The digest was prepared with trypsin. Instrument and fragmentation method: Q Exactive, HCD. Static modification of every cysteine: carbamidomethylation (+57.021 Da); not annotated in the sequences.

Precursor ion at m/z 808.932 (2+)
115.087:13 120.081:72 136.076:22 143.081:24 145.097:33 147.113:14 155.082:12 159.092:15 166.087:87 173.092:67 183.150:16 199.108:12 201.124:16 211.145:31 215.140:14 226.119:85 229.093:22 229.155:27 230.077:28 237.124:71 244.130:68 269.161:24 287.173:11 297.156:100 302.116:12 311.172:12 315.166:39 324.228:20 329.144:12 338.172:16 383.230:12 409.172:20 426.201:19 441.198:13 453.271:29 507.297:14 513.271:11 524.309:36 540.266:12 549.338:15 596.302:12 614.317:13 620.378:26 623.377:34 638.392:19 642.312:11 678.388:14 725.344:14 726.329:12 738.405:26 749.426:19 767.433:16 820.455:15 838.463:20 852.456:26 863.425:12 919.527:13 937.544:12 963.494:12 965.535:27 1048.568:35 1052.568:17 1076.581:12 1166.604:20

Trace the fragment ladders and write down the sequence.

The precursor's neutral mass is 1615.849 Da, given m/z 808.932 and charge 2+.

In the y series, reading runs from the C-terminus and begins at water plus a proton (19.018):
y1 166.087: +147.069 = F
y2 237.124: +71.037 = A
y3 338.172: +101.048 = T
Delta mass, final y ion to intact peptide (MH+): 1278.68 = an unread stretch

We read the b series from the N-terminus, starting from a proton (1.007):
b2 143.081: +142.074 = maybe A + A
b3 244.130: +101.049 = T
b4 315.166: +71.036 = A
b 638.392: +323.226 = an unread stretch
b 767.433: +129.041 = E
b 838.463: +71.030 = A
b 937.544: +99.081 = V
b 1052.568: +115.024 = D
b 1166.604: +114.036 = N

Across the two ladders, b 1166.604 to the complement of y 338.172: 113.09 = L/I

That gives [142.074]TA[323.226]EAVDNLTAF; these steps do not settle the rest. Each L may be isoleucine.

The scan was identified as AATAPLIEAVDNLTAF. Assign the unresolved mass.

142.074 = AA (calculated 142.074)
323.226 = PLI (calculated 323.221)
Calculated mass 1615.846 Da; observed 1615.849 Da.

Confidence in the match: 0.99
What each peak is: 166.087 [y(1)]; 237.124 [y(2)]; 338.172 [y(3)]; 143.081 [b(2)]; 244.130 [b(3)]; 315.166 [b(4)]; 638.392 [b(7)]; 767.433 [b(8)]; 838.463 [b(9)]; 937.544 [b(10)]; 1052.568 [b(11)]; 1166.604 [b(12)]; 226.119 [b(3)-18]; 297.156 [b(4)-18]; 507.297 [b(6)-18]; 620.378 [b(7)-18]; 749.426 [b(8)-18]; 820.455 [b(9)-18]; 919.527 [b(10)-18]; 115.087 [a(2)]; 287.173 [a(4)]; 145.097 [internal-AT-28]; 155.082 [internal-AT-18]; 173.092 [internal-AT]; 183.150 [internal-PL-28]; 211.145 [internal-PL]; 215.140 [internal-LT]; 230.077 [internal-DN]; 324.228 [internal-PLI]; 329.144 [internal-VDN]; 383.230 [internal-TAPL]; 453.271 [internal-PLIE]; 524.309 [internal-PLIEA]; 623.377 [internal-PLIEAV]; 120.081 [imm(F)]